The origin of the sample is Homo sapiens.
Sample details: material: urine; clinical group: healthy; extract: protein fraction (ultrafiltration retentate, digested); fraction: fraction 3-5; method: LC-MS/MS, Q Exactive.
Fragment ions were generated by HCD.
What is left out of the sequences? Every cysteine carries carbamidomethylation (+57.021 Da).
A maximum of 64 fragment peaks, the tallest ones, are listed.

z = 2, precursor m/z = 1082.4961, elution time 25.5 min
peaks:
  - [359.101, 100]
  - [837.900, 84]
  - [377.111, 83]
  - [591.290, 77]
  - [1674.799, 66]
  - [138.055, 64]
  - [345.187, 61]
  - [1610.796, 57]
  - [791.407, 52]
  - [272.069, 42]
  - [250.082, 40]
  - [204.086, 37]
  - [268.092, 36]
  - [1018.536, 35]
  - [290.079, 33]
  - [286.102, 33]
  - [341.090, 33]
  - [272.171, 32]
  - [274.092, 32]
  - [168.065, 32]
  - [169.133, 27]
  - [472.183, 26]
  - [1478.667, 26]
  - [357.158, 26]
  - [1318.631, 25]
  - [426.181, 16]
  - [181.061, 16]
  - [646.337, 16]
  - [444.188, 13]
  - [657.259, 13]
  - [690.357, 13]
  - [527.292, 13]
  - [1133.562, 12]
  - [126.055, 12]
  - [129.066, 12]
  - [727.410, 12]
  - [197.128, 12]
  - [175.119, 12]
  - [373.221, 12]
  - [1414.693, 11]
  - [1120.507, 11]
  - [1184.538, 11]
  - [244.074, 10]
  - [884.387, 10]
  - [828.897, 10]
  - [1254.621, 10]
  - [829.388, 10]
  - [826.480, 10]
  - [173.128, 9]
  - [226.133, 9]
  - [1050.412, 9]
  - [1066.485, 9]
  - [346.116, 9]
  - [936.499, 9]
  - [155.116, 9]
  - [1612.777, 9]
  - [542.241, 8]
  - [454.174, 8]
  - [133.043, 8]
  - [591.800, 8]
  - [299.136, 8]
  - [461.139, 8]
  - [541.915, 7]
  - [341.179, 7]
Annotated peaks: y1 at 175.119, y2 at 272.171, y3 at 373.221, y5 at 591.290, y6 at 690.357, y7 at 791.407, y9 at 1018.536, y10 at 1133.562, y12 at 1318.631, y13 at 1478.667, y15 at 1674.799, y15^2 at 837.900, b2 at 290.079, b3 at 377.111, y5-CH4SO at 527.292, y7-CH4SO at 727.410, y8-CH4SO at 826.480, y15-CH4SO at 1610.796, y15-H2O^2 at 828.897, y15-NH3^2 at 829.388, b2-H2O at 272.069, b3-H2O at 359.101, b4-H2O at 472.183, int(PV-CO) at 169.133, int(PV) at 197.128, int(CGQ) at 346.116, int(PVC) at 357.158, int(PVCGQ) at 542.241, immonium C(cam) at 133.043
Call: ECSIPVCGQDQVTVAM[+15.9949]TPR
Confidence in the match: confident, 99%
Competing matches: n/a
Chemical formula: C87H146N26O32S3; Error: +0.8 ppm; Intensity explained: 59%; Backbone bonds with an ion: 13 of 18; Protein's organism: Homo sapiens; Precursor neutral mass: 2162.978 Da; Residues whose order the peaks leave open: E1-C2, P5-V6, G8-Q9, Q11-V12, A15-M16